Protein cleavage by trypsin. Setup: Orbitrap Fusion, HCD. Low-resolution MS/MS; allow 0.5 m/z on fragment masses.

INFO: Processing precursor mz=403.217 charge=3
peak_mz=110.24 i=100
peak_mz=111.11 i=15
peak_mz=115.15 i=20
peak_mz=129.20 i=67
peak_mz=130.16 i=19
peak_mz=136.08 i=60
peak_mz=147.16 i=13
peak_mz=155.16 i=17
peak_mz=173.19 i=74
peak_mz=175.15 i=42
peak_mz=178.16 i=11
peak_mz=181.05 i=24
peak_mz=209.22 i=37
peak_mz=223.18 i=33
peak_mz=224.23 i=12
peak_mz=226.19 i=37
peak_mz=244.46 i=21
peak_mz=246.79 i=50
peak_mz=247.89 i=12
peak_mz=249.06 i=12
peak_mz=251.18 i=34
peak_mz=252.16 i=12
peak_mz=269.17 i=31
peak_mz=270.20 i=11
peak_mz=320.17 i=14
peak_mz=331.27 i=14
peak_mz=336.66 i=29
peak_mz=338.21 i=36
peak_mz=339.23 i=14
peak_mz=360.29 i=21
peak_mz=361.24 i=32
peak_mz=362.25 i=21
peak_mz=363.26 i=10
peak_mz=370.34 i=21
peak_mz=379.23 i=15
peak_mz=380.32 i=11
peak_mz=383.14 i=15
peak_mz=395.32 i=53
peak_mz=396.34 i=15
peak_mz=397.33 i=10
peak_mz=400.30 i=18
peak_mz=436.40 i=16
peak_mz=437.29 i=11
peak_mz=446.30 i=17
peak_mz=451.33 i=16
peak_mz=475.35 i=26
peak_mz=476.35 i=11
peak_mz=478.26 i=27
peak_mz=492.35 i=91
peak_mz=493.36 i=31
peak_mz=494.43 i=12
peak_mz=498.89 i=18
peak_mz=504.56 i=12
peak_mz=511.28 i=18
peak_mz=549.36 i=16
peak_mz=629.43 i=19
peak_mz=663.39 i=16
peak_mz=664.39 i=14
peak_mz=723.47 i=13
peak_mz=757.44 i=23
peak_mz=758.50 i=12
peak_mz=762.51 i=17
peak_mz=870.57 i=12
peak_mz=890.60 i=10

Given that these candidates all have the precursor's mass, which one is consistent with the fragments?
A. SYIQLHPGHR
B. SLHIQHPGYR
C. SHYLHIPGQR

Option B: SLHIQHPGYR.

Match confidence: confident, 99%
Peak identities:
110.24 imm. H
136.08 imm. Y
173.19 a2
175.15 y1
226.19 b4^2+
246.79 y4^2+
320.17 b3-H2O or y2-H2O
338.21 y2 or b3
379.23 y6^2+
395.32 y3
396.34 y3 13C
451.33 b4
492.35 y4
493.36 y4 13C
504.56 y8^2+
629.43 y5
757.44 y6
758.50 y6 13C
870.57 y7 or b8